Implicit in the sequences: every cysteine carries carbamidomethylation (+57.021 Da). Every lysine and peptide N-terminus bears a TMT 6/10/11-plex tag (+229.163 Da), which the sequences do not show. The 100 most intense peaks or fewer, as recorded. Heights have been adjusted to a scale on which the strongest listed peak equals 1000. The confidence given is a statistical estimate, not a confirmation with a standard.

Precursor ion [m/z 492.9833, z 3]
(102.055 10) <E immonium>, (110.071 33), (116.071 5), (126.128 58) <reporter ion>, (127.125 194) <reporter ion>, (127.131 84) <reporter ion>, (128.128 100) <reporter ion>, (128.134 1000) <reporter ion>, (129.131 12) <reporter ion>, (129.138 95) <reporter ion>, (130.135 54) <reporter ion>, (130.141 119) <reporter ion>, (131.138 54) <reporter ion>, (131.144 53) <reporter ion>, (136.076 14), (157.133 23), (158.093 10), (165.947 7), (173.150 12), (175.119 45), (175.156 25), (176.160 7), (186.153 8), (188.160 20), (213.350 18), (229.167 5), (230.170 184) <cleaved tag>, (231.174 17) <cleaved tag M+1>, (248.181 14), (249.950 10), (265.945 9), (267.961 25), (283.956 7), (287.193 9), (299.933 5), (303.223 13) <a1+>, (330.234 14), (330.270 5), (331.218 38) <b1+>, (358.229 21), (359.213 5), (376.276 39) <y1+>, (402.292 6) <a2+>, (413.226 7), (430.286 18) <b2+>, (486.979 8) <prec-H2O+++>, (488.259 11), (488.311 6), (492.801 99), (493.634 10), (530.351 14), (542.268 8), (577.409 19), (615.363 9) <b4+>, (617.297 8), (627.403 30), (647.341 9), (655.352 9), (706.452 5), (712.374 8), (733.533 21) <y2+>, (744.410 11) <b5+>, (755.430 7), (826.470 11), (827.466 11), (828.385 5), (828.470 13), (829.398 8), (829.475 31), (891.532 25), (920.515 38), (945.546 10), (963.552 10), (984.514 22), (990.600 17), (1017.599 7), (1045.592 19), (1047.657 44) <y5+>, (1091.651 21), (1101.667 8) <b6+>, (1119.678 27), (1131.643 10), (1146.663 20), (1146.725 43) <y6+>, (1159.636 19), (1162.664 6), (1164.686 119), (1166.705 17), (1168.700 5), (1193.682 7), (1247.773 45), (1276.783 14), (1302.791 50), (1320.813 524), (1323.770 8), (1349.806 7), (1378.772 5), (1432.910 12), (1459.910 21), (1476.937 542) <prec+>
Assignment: TVGQEKK
ID confidence: probable, 90%
Runners-up: none close
Error: +0.0 ppm | Matched intensity: 62% | Cleavages seen: 5 of 6 | Source protein: Glutamine synthetase (GLUL, P15104) | Protein positions: 328-334 | Organism: Homo sapiens

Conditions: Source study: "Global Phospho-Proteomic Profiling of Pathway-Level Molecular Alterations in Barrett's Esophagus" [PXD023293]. The sample was taken from Homo sapiens. Experimental condition: material: esophageal biopsy; multiplexed: Barrett's esophagus, paired adjacent normal and non-Barrett's control biopsies. Proteins were subjected to digestion with trypsin. Mass spectrometer: Q Exactive HF-X. Peaks come from MaxQuant's processed lists, in which most multiply charged fragments are given as 1+.